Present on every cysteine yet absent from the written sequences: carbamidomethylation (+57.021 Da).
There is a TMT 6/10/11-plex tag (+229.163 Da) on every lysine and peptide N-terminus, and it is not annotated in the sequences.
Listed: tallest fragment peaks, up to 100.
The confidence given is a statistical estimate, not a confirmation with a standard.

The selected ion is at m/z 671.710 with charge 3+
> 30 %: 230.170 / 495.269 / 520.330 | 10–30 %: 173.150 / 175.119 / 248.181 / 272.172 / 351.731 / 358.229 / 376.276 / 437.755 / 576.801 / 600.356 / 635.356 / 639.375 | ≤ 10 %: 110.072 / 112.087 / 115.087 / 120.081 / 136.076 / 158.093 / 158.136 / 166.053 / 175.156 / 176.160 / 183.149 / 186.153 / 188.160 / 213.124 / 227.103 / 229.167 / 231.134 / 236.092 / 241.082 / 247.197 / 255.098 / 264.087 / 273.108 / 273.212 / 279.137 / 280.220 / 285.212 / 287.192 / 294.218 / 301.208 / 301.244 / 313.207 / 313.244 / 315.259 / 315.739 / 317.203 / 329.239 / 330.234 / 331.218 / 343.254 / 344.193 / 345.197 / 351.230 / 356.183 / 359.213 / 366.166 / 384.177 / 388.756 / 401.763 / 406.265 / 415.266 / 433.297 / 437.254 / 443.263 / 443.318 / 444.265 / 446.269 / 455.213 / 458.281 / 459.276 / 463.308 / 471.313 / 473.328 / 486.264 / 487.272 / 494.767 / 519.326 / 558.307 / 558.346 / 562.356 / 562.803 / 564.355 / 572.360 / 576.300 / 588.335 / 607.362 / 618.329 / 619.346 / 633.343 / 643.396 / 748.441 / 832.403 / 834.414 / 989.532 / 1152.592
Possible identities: {"KDGDDYIIN[+0.9840]GSK": "99%"}
Formula: C80[13C]12H148N17[15N]3O29 | Measured neutral mass: 2012.108 Da | Residues the ladder does not order: G3-D4
Ion assignments: 136.076 = immonium Y; 230.170 = whole tag; 294.218 = b_1²⁺; 351.731 = b_2²⁺; 376.276 = y_1; 437.755 = b_4²⁺; 463.308 = y_2; 486.264 = b_5-H2O²⁺; 495.269 = b_5²⁺; 520.330 = y_3; 576.801 = b_6²⁺; 618.329 = y_4-NH3; 633.343 = b_7²⁺; 635.356 = y_4; 748.441 = y_5; 989.532 = b_5; 1152.592 = b_6

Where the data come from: Species of origin: Emiliania huxleyi. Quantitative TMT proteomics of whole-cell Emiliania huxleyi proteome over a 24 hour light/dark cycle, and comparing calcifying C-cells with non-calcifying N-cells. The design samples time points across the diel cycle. Proteins were subjected to digestion with trypsin. These are HCD spectra acquired on Q Exactive HF.